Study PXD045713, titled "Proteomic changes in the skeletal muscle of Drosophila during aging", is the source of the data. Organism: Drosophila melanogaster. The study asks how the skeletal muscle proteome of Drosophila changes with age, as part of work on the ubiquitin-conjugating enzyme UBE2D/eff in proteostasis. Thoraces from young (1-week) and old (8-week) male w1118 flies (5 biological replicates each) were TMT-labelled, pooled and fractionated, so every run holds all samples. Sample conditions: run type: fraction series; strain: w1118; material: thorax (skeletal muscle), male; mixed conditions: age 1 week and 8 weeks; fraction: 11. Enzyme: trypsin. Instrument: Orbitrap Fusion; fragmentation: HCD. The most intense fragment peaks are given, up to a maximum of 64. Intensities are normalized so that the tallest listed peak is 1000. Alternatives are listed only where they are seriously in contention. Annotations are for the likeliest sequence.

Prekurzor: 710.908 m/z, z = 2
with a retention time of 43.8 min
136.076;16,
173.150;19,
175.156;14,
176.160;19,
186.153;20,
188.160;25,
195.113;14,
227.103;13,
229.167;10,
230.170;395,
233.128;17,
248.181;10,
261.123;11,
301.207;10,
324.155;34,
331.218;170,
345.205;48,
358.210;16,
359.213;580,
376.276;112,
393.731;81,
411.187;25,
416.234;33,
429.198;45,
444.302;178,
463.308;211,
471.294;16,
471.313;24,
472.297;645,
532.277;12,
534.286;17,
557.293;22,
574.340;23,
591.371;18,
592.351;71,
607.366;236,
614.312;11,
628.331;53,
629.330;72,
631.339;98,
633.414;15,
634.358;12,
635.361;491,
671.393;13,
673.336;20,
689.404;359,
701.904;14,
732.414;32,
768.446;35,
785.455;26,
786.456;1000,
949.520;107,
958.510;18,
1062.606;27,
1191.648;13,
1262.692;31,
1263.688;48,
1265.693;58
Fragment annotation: 376.276 is y1 +K(tmt), 463.308 is y2 +S, 592.351 is y3 +E, 689.404 is y4 +P, 345.205 is y4^2+, 786.456 is y5 +P, 393.731 is y5^2+, 949.520 is y6 +Y, 1062.606 is y7 +L, 359.213 is b1 +(tmt)-E, 472.297 is b2 +L, 635.361 is b3 +Y, 732.414 is b4 +P, 958.510 is b6 +PE, 574.340 is y3-18, 671.393 is y4-18, 768.446 is y5-18, 331.218 is a1, 444.302 is a2, 607.366 is a3, 701.904 is p-18^2+, 195.113 is int PP, 227.103 is int PE, 233.128 is int YP-28, 261.123 is int YP, 324.155 is int PPE, 411.187 is int PPES, 136.076 is Y immonium, 230.170 is intact tag
Match: (tmt)-ELYPPESK(tmt) (0.99)
Molecular formula: C60[13C]8H107N11[15N]2O19
Theoretical neutral mass: 1419.8015 Da
Matched intensity: 86%
Bond coverage: 7 of 7
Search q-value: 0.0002
Source protein: GEO10187p1 (Dmel\CG14483, Q4QPR8)
Position in protein: 41-48